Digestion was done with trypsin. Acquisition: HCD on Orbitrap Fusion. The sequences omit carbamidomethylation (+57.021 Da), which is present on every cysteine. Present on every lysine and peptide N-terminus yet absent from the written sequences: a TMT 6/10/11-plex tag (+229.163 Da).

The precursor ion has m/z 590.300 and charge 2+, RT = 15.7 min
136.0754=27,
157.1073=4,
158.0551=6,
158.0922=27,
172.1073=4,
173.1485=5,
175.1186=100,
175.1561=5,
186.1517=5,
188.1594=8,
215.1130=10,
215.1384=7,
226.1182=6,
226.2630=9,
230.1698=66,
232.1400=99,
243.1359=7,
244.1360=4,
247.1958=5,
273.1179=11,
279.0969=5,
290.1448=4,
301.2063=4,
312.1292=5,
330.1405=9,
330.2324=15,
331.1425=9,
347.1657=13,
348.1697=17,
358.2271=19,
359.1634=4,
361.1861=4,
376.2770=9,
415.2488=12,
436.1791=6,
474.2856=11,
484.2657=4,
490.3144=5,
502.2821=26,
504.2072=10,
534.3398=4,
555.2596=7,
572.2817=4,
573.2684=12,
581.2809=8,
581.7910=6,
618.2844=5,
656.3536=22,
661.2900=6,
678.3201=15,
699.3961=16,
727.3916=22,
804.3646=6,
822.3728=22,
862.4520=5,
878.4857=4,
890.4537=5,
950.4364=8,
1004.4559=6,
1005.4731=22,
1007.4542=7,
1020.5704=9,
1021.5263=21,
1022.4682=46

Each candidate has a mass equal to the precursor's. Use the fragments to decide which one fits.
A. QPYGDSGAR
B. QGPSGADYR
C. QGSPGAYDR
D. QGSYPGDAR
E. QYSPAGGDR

Choose C, QGSPGAYDR. Matched b and y ions: 4 for A, 7 for B, 11 for C, 8 for D and 8 for E.

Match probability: 99%
Fragment annotation:
136.08 imm Y
157.11 y1-H2O
158.09 y1-NH3
175.12 y1
226.12 PGA internal
230.17 whole tag
273.12 y2-NH3
279.10 YD internal
290.14 y2
330.23 a1
358.23 b1
415.25 b2
436.18 y3-NH3
474.29 a3
484.27 b3-H2O
502.28 b3
504.21 PGAYD internal
581.79 precursor-NH3^2+
656.35 b5
661.29 y6-NH3
678.32 y6
699.40 a6
727.39 b6
804.36 y8-H2O
822.37 y8
890.45 b7
1005.47 b8